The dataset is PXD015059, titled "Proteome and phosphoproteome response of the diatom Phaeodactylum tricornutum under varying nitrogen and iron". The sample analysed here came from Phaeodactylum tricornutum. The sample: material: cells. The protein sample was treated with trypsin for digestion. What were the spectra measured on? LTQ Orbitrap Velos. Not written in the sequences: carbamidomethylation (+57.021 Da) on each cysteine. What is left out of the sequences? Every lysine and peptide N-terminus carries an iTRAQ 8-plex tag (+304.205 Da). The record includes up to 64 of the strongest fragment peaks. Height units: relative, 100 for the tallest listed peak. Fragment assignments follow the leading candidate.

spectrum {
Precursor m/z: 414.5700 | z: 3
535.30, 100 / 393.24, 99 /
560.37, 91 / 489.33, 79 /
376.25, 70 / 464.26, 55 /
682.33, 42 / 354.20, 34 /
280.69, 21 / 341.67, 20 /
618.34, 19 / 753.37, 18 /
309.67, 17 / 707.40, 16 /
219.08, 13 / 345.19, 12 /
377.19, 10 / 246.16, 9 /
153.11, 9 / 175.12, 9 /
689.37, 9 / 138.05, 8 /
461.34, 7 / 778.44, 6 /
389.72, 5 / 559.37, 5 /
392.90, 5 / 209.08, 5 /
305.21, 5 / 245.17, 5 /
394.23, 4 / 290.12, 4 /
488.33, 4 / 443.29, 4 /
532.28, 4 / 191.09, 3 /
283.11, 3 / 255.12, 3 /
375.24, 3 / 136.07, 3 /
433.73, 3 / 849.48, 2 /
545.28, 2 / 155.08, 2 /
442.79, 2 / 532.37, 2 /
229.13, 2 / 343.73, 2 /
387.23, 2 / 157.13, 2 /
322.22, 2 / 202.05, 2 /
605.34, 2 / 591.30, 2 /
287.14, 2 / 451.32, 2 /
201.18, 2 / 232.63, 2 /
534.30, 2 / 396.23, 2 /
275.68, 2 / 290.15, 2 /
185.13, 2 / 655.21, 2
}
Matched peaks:
- y1, 175.12
- y2, 246.16
- y4, 464.26
- y4^2, 232.63
- y5, 535.30
- y6, 682.33
- y6^2, 341.67
- y7, 753.37
- y7^2, 377.19
- y8^2, 433.73
- b1, 376.25
- b2, 489.33
- b3, 560.37
- b4, 707.40
- b5, 778.44
- b6, 849.48
- y2-NH3, 229.13
- y6-CH4SO, 618.34
- y6-CH4SO^2, 309.67
- y7-CH4SO, 689.37
- y7-CH4SO^2, 345.19
- a2, 461.34
- a3, 532.37
- p-CH4SO^3, 393.24
- int(LA-CO), 157.13
- int(LA), 185.13
- int(AM(ox)-CO), 191.09
- int(AM(ox)), 219.08
- int(AM(ox)A), 290.12
- int(AAF), 290.15
Call: ALAM(ox)AAFAR (99%)
Formula: C48[13C]7H92N15[15N]O14S | Calculated mass: 1240.6905 Da | Intensity explained: 82% | Cleavages seen: 8 of 8 | Species: Phaeodactylum tricornutum